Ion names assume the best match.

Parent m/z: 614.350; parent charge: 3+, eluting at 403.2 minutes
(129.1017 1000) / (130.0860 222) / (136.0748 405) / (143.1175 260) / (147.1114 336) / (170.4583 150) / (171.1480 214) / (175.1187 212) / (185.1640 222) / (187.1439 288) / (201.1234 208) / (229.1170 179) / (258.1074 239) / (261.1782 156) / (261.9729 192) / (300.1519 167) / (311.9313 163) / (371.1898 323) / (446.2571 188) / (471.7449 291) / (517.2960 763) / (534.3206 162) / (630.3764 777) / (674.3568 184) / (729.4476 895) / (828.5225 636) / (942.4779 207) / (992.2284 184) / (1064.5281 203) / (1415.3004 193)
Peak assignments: y1 (147.1114), y4 (446.2571), y5 (517.2960), y6 (630.3764), y7 (729.4476), y8 (828.5225), b2 (201.1234), b10 (942.4779), y1-H2O (129.1017), y1-NH3 (130.0860), int. VE (229.1170), int. ADA (258.1074), int. VEA (300.1519), int. VEAA (371.1898)
Candidates:
1. LSGNTIGVEAAVVIADALK: 0.90
Calculated mass: 1840.0306 Da
Intensity explained: 64%
Protein match: Ran-GTPase activating protein 1 C-terminal domain-containing protein (TRIADDRAFT_56415, B3RY26)
Residues: 55-73

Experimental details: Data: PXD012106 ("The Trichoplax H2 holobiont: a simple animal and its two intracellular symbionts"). The sample material stems from Trichoplax sp. H2. Sample conditions: material: whole animals. Protease for the digest: trypsin. MS instrument: Q Exactive | fragmentation: HCD.